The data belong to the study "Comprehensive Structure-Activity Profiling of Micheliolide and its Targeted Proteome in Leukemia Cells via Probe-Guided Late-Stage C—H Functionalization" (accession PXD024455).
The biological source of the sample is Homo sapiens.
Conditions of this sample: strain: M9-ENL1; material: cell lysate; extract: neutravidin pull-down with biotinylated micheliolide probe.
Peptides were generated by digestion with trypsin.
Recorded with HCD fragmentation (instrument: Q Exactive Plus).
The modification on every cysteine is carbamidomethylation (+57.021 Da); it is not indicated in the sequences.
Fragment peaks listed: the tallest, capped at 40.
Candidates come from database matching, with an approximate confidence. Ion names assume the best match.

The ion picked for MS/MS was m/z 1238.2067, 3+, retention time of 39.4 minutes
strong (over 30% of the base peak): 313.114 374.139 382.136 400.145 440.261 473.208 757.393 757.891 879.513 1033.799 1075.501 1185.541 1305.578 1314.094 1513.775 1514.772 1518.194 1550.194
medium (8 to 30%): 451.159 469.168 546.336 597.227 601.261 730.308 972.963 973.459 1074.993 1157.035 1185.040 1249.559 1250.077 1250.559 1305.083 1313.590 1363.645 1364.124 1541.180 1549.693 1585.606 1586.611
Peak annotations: b4 = 313.114; internal PM[Oxidation]E = 374.139; b5-H2O = 382.136; b5 = 400.145; y8++ = 440.261; b6-H2O = 469.168; internal PM[Oxidation]EV = 473.208; y5 = 546.336; b7-H2O = 597.227; internal PM[Oxidation]EVQ = 601.261; internal PM[Oxidation]EVQE = 730.308; y14++ = 757.393; y14++ iso1 = 757.891; y8 = 879.513; y19++ = 972.963; y19++ iso1 = 973.459; y21++ = 1074.993; y21++ iso1 = 1075.501; y23++ = 1185.040; y23++ iso1 = 1185.541; y24++ = 1249.559; y25-NH3++ = 1305.083; y25-NH3++ iso1 = 1305.578; y25++ = 1313.590; y14 = 1513.775; y14 iso1 = 1514.772; y29-NH3++ = 1541.180; y29++ = 1549.693
Candidate: [Gln->pyro-Glu]-QGSGSSQPM[Oxidation]EVQEGYGFGSGDDPYSSAEPHVSGVKR (confidence 90%)
Modifications: cyclisation to pyroglutamate on the N-terminus and oxidation on M9 | Formula: C156H230N44O60S | Calculated monoisotopic mass: 3711.6020 Da | Error: -1.0 ppm | Backbone bonds with an ion: 11 of 35 | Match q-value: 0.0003 | Order not shown by the fragments: Q1-G4, S6-Q7, P8-V11, G14-Y15, G16-F17, G18-D22, P23-E28, P29-V31, S32-R36